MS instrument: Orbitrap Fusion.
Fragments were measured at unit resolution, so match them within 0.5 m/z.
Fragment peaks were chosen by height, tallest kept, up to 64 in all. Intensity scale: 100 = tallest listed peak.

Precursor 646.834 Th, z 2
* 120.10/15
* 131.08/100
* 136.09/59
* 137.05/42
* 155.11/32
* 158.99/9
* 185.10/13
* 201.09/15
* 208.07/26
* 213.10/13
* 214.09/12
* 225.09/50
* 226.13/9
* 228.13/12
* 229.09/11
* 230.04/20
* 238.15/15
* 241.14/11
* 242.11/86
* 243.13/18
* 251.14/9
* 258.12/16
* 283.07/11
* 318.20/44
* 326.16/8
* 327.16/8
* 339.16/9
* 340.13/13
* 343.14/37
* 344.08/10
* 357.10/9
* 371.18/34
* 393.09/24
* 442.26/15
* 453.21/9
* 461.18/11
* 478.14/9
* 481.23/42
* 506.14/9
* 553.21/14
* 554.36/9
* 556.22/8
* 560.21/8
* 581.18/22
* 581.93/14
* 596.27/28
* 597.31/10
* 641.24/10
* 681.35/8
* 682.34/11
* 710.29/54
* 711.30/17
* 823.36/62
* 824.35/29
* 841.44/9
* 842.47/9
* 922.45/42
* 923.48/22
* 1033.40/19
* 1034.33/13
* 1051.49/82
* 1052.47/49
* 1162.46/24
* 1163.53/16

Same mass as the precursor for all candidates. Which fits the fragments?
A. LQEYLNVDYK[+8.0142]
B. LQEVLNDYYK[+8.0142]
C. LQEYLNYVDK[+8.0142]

Choice B (LQEVLNDYYK[+8.0142]). Number of matched b and y ions: 6 for A, 10 for B and 5 for C.

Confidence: 99%
What each peak is: 136.09 Imm-Y | 155.11 y1 | 225.09 b2-NH3 | 242.11 b2 | 318.20 y2 | 343.14 a3 | 371.18 b3 | 442.26 a4 | 453.21 b4-NH3 | 481.23 y3 | 596.27 y4 | 597.31 y4+i | 710.29 y5 | 711.30 y5+i | 823.36 y6 | 824.35 y6+i | 922.45 y7 | 923.48 y7+i | 1051.49 y8 | 1052.47 y8+i